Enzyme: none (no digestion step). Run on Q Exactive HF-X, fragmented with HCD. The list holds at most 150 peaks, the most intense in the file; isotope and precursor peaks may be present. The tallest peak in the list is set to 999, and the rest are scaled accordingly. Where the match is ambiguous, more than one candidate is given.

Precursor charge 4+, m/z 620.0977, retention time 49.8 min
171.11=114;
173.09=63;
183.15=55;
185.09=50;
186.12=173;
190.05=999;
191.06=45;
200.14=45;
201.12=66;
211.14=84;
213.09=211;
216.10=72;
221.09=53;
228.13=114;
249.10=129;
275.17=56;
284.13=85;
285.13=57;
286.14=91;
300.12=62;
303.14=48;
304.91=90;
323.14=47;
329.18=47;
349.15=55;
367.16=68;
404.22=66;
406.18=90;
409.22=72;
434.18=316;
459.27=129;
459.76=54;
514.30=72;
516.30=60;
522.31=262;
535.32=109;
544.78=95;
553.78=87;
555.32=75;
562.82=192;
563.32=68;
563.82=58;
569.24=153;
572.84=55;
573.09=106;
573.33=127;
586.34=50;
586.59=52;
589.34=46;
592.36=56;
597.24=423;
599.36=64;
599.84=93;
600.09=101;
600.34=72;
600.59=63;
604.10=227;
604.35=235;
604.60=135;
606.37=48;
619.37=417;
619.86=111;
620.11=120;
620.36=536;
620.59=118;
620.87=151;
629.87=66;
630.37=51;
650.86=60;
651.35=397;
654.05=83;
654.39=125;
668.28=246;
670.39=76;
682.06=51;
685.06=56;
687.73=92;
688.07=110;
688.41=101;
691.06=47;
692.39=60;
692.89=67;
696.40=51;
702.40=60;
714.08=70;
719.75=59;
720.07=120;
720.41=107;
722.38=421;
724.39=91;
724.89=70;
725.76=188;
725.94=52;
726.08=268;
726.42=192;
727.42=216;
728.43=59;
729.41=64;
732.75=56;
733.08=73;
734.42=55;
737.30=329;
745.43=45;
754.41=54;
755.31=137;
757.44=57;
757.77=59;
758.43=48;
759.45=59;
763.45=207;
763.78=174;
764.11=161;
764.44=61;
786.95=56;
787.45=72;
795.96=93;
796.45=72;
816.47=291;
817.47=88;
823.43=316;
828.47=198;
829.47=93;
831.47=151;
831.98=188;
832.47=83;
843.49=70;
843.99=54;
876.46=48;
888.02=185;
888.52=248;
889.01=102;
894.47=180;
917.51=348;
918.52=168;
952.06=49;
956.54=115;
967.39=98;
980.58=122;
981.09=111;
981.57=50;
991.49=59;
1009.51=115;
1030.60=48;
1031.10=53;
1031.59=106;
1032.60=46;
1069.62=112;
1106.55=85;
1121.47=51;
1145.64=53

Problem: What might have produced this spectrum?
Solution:
1) [+42.0106]-M[+15.9949]INTGKLAGRTVFITGASRGIGKA: 99%

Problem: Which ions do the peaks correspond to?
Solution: 190.05: b_1, 191.06: b_1 isotope, 200.14: y_2-H2O, 201.12: y_2-NH3, 216.10: int GAS, 228.13: int GIG, 275.17: y_3, 303.14: b_2, 329.18: int INT, 459.27: y_10^2, 572.84: y_23^4, 573.09: y_23^4 isotope, 573.33: y_23^4 2nd isotope, 589.34: y_12^2, 592.36: y_18^3, 604.10: precursor-CH4SO^4, 604.35: precursor-CH4SO^4 isotope, 604.60: precursor-CH4SO^4 2nd isotope, 629.87: y_13-H2O^2, 630.37: y_13-H2O^2 isotope, 650.86: b_12^2, 654.05: y_20^3, 654.39: y_20^3 isotope, 670.39: y_7-H2O, 687.73: y_21^3, 688.07: y_21^3 isotope, 688.41: y_21^3 2nd isotope, 724.39: b_13^2, 724.89: b_13^2 isotope, 725.76: y_22^3, 726.08: y_22^3 isotope, 726.42: y_22^3 2nd isotope, 759.45: y_8, 763.45: y_23^3, 763.78: y_23^3 isotope, 764.11: y_23^3 2nd isotope, 764.44: y_23^3 3rd isotope, 786.95: y_16-H2O^2, 787.45: y_16-NH3^2, 795.96: y_16^2, 796.45: y_16^2 isotope, 816.47: y_9, 817.47: y_9 isotope, 831.47: b_15^2, 831.98: b_15^2 isotope, 832.47: b_15^2 2nd isotope, 888.02: y_18^2, 888.52: y_18^2 isotope, 917.51: y_10, 918.52: y_10 isotope, 952.06: y_19^2, 980.58: y_20^2, 981.09: y_20^2 isotope, 1030.60: y_11